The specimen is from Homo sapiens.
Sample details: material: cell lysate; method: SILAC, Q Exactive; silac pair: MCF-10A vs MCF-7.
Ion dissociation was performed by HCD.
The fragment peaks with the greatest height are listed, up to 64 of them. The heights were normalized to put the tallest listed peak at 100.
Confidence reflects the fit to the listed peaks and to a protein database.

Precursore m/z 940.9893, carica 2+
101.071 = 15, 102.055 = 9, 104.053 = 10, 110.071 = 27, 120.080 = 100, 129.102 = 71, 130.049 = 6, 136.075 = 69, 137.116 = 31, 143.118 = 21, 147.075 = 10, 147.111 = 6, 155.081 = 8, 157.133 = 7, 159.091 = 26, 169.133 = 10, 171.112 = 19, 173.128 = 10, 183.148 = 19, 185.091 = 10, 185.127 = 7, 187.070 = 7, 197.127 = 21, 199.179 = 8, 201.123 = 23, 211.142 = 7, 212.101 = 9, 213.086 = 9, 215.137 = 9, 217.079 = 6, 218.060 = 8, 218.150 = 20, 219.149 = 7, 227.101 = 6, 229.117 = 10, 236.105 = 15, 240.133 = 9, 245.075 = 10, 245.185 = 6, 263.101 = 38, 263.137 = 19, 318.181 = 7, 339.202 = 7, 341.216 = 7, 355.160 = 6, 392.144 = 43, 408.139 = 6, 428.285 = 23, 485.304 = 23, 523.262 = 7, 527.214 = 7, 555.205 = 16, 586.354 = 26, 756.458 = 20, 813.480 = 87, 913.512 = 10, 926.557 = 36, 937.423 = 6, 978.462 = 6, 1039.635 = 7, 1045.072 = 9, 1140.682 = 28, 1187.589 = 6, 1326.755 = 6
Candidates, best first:
1. FDEYWTLIGGITGPIAK (very high, 99%)
Chemical formula: C90H133N19O25 | Precursor error: -4.2 ppm | Explained intensity: 74% | From protein: Protein S100-A16 (S100A16, Q96FQ6) | Organism: Homo sapiens
Assigned peaks: {"102.055": "immonium E", "120.080": "immonium F", "129.102": "y1-H2O", "136.075": "immonium Y", "143.118": "int. IG-CO", "147.111": "y1", "155.081": "int. GP", "157.133": "int. IA-CO", "159.091": "immonium W", "171.112": "int. IG", "183.148": "int. PI-CO", "185.127": "int. IA", "197.127": "int. TL-H2O", "201.123": "y2-NH3", "211.142": "int. PI", "215.137": "int. TL", "217.079": "int. DE-CO", "218.150": "y2", "245.075": "int. DE", "263.101": "b2", "339.202": "int. GPIA", "341.216": "int. LIGG", "392.144": "b3", "408.139": "int. DEY", "428.285": "y4", "485.304": "y5", "527.214": "a4", "555.205": "b4", "586.354": "y6", "756.458": "y8", "813.480": "y9", "926.557": "y10", "1039.635": "y11", "1140.682": "y12", "1326.755": "y13"}